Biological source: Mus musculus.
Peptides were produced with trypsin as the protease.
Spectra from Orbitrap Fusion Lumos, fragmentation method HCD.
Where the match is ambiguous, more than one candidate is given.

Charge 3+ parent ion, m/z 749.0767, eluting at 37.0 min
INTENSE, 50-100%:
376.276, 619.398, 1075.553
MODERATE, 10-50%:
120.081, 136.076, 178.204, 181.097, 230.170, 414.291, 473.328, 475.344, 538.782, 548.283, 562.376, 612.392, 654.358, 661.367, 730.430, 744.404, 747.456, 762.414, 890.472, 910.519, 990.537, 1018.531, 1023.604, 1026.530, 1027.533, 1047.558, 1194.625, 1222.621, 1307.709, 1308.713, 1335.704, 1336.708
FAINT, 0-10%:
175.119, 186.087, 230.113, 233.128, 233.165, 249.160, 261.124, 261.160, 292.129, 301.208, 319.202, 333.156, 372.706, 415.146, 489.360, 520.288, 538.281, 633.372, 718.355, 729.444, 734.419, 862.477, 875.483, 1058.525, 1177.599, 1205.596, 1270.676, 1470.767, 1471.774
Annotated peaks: 376.276 y1 +K[TMT6plex] | 475.344 y2 +V | 562.376 y3 +S | 619.398 y4 +G | 747.456 y5 +Q | 910.519 y6 +Y | 1023.604 y7 +I | 548.283 b4 | 661.367 b5 +L | 762.414 b6 +T | 890.472 b7 +Q | 1018.531 b8 +Q | 1075.553 b9 +G | 538.281 b9^2 | 1222.621 b10 +F | 1335.704 b11 +I | 729.444 y5-H2O | 730.430 y5-NH3 | 744.404 b6-H2O | 372.706 b6-H2O^2 | 1058.525 b9-NH3 | 1205.596 b10-NH3 | 520.288 a4 | 633.372 a5 | 734.419 a6 | 862.477 a7 | 990.537 a8 | 1047.558 a9 | 1194.625 a10 | 1307.709 a11 | 186.087 internal QG | 230.113 internal TQ | 233.165 internal FI-CO | 261.160 internal FI | 292.129 internal YQ | 333.156 internal QGF | 120.081 F immonium | 136.076 Y immonium | 230.170 cleaved tag | 538.782 b9^2 M+1 | 1308.713 a11 M+1 | 1336.708 b11 M+1
Proposed sequence: REYVLTQQGFIYQGSVK[TMT6plex]
ID confidence: 0.99
Modifications: a TMT 6/10/11-plex tag on K17
Molecular formula: C100[13C]4H162N25[15N]O29
Calculated monoisotopic mass: 2244.2106 Da
Precursor mass error: -1.0 ppm
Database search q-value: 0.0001
Source protein: Protein-glutamine gamma-glutamyltransferase 2 (Tgm2, P21981)
Position in protein: 157-173
Protein's organism: Mus musculus